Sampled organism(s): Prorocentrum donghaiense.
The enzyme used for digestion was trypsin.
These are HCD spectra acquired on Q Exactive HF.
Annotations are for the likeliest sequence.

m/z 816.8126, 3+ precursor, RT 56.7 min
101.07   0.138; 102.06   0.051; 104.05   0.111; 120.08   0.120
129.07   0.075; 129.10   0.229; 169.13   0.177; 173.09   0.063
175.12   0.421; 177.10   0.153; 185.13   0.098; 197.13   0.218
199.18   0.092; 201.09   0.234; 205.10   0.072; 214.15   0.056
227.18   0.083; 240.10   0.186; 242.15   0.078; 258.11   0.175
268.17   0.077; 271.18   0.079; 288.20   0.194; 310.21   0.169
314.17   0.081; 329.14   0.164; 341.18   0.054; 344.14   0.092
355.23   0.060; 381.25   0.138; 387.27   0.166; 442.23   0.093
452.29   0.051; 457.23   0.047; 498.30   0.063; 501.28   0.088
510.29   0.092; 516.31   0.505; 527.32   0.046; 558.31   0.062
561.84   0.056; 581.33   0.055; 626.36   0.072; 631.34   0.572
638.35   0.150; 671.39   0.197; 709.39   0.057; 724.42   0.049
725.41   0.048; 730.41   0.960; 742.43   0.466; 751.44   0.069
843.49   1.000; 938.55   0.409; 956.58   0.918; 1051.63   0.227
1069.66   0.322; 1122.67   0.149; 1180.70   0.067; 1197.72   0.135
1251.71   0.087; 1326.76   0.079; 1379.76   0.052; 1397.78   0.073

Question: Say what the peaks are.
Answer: y7 at 843.49, y6 at 730.41, y8 at 956.58, y5 at 631.34, y4 at 516.31, b7 at 742.43, y1 at 175.12, b9 at 938.55, y9 at 1069.66, internal AE at 201.09, b10 at 1051.63, internal PV at 197.13, b6 at 671.39, y2 at 288.20, internal EQ-H2O at 240.10, internal PV-CO at 169.13, internal EQ at 258.11, internal PVL at 310.21, y3 at 387.27, internal AEQ at 329.14, internal PVLAEQ at 638.35, b11 at 1122.67, internal LAPV at 381.25, Q immonium at 101.07, y10 at 1197.72, b2-H2O^2+ at 120.08, M immonium at 104.05, internal LA at 185.13, internal LAEQ at 442.23, internal PVLAE at 510.29, internal LL-CO at 199.18, internal VDE at 344.14, b4 at 501.28, b12 at 1251.71, internal LL at 227.18, internal LAE at 314.17, y11 at 1326.76, y2-NH3 at 271.18, internal QL at 242.15, internal APV at 268.17, b12^2+ at 626.36, y10-NH3 at 1180.70, internal AE-CO at 173.09, y4-H2O at 498.30, b5 at 558.31, internal QLL at 355.23, internal QL-CO at 214.15, b11^2+ at 561.84, b13 at 1379.76, E immonium at 102.06, b7-H2O at 724.42, b7-NH3 at 725.41, internal LVDE at 457.23

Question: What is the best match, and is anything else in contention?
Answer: KQMLGLAPVLAEQLLLVDEVIR
Reliability: near certain, 99%